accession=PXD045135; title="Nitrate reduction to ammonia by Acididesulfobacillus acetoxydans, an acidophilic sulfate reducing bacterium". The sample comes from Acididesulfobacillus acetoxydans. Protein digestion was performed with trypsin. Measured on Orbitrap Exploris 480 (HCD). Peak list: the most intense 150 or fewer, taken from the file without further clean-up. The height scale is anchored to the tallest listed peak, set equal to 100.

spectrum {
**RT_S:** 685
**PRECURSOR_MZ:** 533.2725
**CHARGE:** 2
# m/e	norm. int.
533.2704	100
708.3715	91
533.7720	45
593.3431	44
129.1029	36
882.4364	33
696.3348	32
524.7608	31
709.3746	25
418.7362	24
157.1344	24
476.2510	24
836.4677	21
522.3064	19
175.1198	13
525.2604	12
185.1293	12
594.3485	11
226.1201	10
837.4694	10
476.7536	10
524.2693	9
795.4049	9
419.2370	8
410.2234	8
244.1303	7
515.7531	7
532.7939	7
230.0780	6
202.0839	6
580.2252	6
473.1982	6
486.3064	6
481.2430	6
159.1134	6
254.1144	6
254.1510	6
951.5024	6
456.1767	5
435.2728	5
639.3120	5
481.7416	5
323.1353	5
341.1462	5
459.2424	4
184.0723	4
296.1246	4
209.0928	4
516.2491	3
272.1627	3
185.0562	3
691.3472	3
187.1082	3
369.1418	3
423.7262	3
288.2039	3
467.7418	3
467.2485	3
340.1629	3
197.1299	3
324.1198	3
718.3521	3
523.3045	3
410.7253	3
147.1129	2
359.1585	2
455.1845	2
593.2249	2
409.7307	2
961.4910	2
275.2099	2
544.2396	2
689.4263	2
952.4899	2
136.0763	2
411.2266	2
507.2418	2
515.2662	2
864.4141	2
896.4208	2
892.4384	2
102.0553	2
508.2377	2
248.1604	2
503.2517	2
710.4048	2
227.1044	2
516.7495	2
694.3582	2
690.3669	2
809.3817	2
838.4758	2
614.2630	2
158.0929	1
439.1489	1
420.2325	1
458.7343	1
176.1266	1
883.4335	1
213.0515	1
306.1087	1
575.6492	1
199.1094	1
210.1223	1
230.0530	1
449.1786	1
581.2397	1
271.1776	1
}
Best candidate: NDKDASFLR
Probability: 0.99
Formula: C45H72N14O16; Precursor mass error: +5.0 ppm; Backbone bonds with an ion: 8 of 8; Species: Acididesulfobacillus acetoxydans; Neutral mass: 1064.530 Da; Order not shown by the fragments: none
Peak identities:
175.1198 y1+
288.2039 y2+
435.2728 y3+
522.3064 y4+
593.3431 y5+
708.3715 y6+
836.4677 y7+
418.7362 y7++
951.5024 y8+
476.2510 y8++
230.0780 b2+
473.1982 b4+
544.2396 b5+
158.0929 y1-NH3+
271.1776 y2-NH3+
690.3669 y6-H2O+
691.3472 y6-NH3+
409.7307 y7-H2O++
410.2234 y7-NH3++
467.2485 y8-H2O++
467.7418 y8-NH3++
213.0515 b2-NH3+
340.1629 b3-H2O+
341.1462 b3-NH3+
456.1767 b4-NH3+
202.0839 a2+
524.2693 p-H2O++
524.7608 p-NH3++
533.2704 p++
244.1303 int(DK)
359.1585 int(DKD)
410.7253 y7-NH3++ isotope
419.2370 y7++ isotope
476.7536 y8++ isotope
525.2604 p-NH3++ isotope
533.7720 p++ isotope
594.3485 y5+ isotope
709.3746 y6+ isotope
837.4694 y7+ isotope
838.4758 y7+ 2nd isotope
Looks chimeric with: AISVGGGNYTK (2+), giving y1+ 147.1129, b2+ 185.1293, y2+ 248.1604, b3+ 272.1627, y3+ 411.2266, y6+ 639.3120, y7+ 696.3348, y8+ 795.4049, y9+ 882.4364